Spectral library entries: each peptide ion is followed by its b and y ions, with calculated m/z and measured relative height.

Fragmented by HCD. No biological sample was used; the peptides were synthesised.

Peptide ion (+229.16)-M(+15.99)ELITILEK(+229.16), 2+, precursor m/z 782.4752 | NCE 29
376.276 [82] [y1] 377.206 [28] [b1] 505.318 [41] [y2] 506.248 [44] [b2] 618.402 [75] [y3] 619.332 [37] [b3]
731.486 [34] [y4] 732.416 [72] [b4] 832.534 [100] [y5] 945.618 [56] [y6] 946.548 [13] [b6] 1058.702 [51] [y7]
1059.632 [32] [b7] 1187.745 [43] [y8] 1188.675 [29] [b8]

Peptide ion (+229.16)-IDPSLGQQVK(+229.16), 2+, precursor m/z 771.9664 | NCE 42
343.254 [25] [b1] 376.276 [36] [y1] 458.281 [100] [b2] 475.344 [16] [y2] 555.334 [2] [b3] 603.403 [10] [y3]
642.366 [9] [b4] 731.461 [3] [y4] 755.450 [4] [b5] 788.483 [9] [y5] 812.472 [4] [b6] 901.567 [3] [y6]
940.530 [3] [b7] 988.599 [2] [y7] 1068.589 [4] [b8] 1085.652 [9] [y8] 1200.679 [2] [y9]

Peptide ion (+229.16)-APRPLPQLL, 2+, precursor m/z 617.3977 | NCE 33
132.102 [4] [y1] 245.186 [17] [y2] 301.207 [52] [b1] 326.211 [2] [b4^2+] 382.753 [17] [b5^2+] 431.279 [15] [b6^2+]
470.297 [37] [y4] 495.308 [84] [b7^2+] 551.850 [100] [b8^2+] 554.361 [12] [b3] 680.434 [7] [y6] 764.498 [17] [b5]
933.588 [44] [y8] 989.609 [13] [b7] 1102.693 [2] [b8]

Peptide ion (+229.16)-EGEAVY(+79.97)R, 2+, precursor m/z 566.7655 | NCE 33
175.119 [100] [y1] 359.213 [39] [b1] 416.234 [7] [b2] 418.149 [15] [y2] 545.277 [57] [b3] 588.254 [37] [y4]
616.314 [46] [b4] 715.382 [76] [b5] 774.318 [47] [y6] 958.412 [40] [b6]